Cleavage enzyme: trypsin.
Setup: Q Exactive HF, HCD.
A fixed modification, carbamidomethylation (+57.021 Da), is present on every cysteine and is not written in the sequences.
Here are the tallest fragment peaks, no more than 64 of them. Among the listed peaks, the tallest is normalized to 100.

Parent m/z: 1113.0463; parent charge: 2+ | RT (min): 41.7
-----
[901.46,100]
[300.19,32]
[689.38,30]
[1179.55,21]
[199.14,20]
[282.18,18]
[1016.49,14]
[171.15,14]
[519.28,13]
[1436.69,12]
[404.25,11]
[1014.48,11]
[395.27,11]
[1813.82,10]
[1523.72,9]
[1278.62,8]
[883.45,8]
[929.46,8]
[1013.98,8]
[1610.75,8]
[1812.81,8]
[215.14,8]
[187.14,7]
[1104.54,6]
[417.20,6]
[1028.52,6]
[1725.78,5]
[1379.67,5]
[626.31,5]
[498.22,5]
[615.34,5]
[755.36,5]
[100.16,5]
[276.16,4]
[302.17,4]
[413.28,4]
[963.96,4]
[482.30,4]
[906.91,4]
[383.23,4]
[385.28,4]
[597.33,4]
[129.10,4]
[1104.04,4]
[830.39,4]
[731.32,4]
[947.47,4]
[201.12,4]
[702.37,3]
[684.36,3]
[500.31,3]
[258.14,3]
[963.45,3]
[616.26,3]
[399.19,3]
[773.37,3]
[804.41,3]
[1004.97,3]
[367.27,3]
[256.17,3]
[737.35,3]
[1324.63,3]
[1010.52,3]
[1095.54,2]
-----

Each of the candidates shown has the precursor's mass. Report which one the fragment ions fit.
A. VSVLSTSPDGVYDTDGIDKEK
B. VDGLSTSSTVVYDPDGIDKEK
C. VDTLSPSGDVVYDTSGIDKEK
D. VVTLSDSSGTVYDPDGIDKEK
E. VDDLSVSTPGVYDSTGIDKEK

D

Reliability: 0.99
Matched peaks: 901.46 y(8), 300.19 b(3), 689.38 y(6), 1179.55 y(10), 199.14 b(2), 282.18 b(3)-H2O, 1016.49 y(9), 171.15 a(2), 519.28 y(4), 1436.69 y(13), 404.25 y(3), 1014.48 y(19) 2+ 13C, 395.27 b(4)-H2O, 1813.82 y(17) 13C, 1523.72 y(14), 1278.62 y(11), 883.45 y(8)-H2O, 929.46 b(10)-H2O, 1013.98 y(19) 2+, 1610.75 y(15), 1812.81 y(17), 215.14 internal TL, 187.14 internal TL-CO, 1104.54 precursor-NH3 2+, 417.20 internal TLSD, 1028.52 b(11)-H2O, 1725.78 y(16), 1379.67 y(12), 626.31 internal PDGIDK, 498.22 internal PDGID, 615.34 b(6), 276.16 y(2), 302.17 internal TLS, 413.28 b(4), 963.96 y(18) 2+ 13C, 482.30 b(5)-H2O, 906.91 y(17) 2+, 385.28 a(4), 597.33 b(6)-H2O, 129.10 y(1)-H2O, 1104.04 precursor-H2O 2+, 947.47 b(10), 201.12 internal VT, 702.37 b(7), 684.36 b(7)-H2O, 500.31 b(5), 258.14 y(2)-H2O, 963.45 y(18) 2+, 804.41 y(7), 1004.97 y(19)-H2O 2+, 1324.63 b(13)